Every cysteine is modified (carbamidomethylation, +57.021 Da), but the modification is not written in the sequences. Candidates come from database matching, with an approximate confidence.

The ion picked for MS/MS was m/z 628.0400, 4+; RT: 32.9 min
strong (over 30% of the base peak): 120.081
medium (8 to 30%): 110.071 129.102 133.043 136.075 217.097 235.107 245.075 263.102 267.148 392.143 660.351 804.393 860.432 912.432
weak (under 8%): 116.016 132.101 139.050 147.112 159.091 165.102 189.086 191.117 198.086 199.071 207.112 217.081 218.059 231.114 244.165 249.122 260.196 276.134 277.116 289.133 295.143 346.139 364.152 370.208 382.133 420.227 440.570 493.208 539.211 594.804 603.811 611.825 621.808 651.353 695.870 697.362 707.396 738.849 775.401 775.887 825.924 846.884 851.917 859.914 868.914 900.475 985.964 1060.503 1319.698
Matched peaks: 132.101: y1, 260.196: y2, 420.227: y3, 611.825: y11++, 1319.698: y12, 660.351: y12++, 440.570: y12+++, 695.870: y13++, 775.887: y14++, 804.393: y15++, 868.914: y16++, 912.432: y17++, 985.964: y18++, 263.102: b2, 392.143: b3, 539.211: b4, 859.914: y16-H2O++, 235.107: a2, 364.152: a3, 189.086: internal-SE-CO, 199.071: internal-SE-H2O, 217.081: internal-SE, 218.059: internal-GC, 245.075: internal-DE, 249.122: internal-EF-CO, 267.148: internal-FF-CO, 277.116: internal-EF, 289.133: internal-CK, 295.143: internal-FF, 370.208: internal-PGSK, 120.081: F immonium, 133.043: C(cam) immonium
Best match: FDEFFSEGCAPGSKKDSSLCKL
Posterior probability: 0.99
Molecular formula: C109H165N27O37S2
Monoisotopic mass: 2508.1301 Da
Precursor error: +0.3 ppm
Intensity explained: 66%
Protein match: Serotransferrin (TF, P02787)
Position in protein: 495-516
Organism: Homo sapiens
Neutral mass: 2508.131 Da
Residues the ladder does not order: F1-D2, G12-L19

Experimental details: Species of origin: Homo sapiens. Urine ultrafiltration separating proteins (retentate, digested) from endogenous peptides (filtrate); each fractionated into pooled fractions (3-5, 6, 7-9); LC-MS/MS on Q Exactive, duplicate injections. Conditions of this sample: material: urine; clinical group: healthy; extract: protein fraction (ultrafiltration retentate, digested); fraction: fraction 7-9; method: LC-MS/MS, Q Exactive. Precursor fragmentation: HCD.